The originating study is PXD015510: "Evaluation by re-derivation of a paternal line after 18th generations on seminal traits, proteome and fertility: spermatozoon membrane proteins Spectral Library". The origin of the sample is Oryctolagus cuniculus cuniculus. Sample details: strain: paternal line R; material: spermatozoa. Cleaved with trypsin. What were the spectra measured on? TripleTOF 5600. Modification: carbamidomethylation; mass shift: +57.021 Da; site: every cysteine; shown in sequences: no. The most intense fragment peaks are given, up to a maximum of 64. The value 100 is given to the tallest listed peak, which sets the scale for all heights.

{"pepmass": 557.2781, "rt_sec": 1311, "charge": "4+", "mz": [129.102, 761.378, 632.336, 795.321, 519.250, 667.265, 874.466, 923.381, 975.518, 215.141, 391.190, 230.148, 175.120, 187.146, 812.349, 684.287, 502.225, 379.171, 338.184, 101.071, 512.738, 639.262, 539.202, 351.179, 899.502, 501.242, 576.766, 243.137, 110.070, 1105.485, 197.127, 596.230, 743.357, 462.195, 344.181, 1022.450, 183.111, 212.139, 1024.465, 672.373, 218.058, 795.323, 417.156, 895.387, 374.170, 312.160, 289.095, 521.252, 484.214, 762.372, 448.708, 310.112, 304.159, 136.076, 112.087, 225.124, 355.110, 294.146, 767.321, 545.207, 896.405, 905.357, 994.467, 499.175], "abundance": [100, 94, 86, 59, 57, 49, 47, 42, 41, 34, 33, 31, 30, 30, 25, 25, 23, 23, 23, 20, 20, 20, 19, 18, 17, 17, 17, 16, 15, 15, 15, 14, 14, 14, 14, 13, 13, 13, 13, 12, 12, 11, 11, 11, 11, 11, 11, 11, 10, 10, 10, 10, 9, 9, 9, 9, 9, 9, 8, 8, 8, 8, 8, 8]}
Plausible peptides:
1. TKPSGHCGAQQVTLELQSER (prob. 0.98)
Mods: only the fixed ones
Chemical formula: C91H152N30O33S
Matched intensity: 58%
Backbone bonds with an ion: 12 of 19
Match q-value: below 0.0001
From protein: Lysosome-associated membrane glycoprotein 1 (LAMP1, G1TRZ2)
Position in protein: 258-277
Protein's organism: Oryctolagus cuniculus
Stretches of unproven order: T1-K2, P3-A9
Peaks accounted for: {"101.071": "imm(Q)", "110.070": "imm(H)", "112.087": "imm(R-17)", "175.120": "y1", "187.146": "int(TL-28)", "197.127": "int(TL-18)", "212.139": "b2-18", "215.141": "int(TL)", "218.058": "int(CG)", "225.124": "int(LE-18)", "230.148": "b2", "243.137": "int(LE)", "289.095": "int(CGA)", "304.159": "y2", "344.181": "int(TLE)", "374.170": "y3-17", "379.171": "int(PSGH)", "391.190": "y3", "417.156": "int(CGAQ)", "448.708": "b9(2+)", "501.242": "y4-18", "502.225": "y4-17", "512.738": "b10(2+)", "519.250": "y4", "539.202": "int(PSGHC)", "576.766": "b11(2+)", "596.230": "int(PSGHCG)", "632.336": "y5", "743.357": "y6-18", "761.378": "y6", "874.466": "y7", "896.405": "b9", "975.518": "y8", "1024.465": "b10"}